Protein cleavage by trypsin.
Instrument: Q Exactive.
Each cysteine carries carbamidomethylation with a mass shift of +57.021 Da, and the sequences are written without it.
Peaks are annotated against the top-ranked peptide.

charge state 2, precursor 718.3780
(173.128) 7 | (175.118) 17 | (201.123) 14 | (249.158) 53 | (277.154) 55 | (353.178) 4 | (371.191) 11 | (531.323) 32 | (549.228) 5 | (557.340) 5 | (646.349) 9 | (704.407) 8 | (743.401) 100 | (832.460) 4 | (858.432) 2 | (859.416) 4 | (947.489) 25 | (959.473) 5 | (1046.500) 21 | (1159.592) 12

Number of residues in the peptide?
13 residues.

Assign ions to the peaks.
| m/z | ion |
|---|---|
| 173.128 | internal-LS-CO |
| 175.118 | y1 |
| 201.123 | internal-LS |
| 249.158 | a2 |
| 277.154 | b2 |
| 531.323 | y5 |
| 646.349 | y6 |
| 743.401 | y7 |
| 858.432 | y8 |
| 959.473 | y9 |
| 1046.500 | y10 |
| 1159.592 | y11 |

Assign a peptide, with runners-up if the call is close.
LYLSTDPDASVVR
Reliability: firm
Also possible: none in contention

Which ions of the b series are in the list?
b2.

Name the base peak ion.
Peak at m/z 743.401, assigned y7: the last 7 residues (PDASVVR), charge 1+.

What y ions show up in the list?
y1, y5, y6, y7, y8, y9, y10 and y11.

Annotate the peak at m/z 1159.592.
m/z: 1159.592 | Ion: y11 | Description: the last 11 residues (LSTDPDASVVR), charge 1+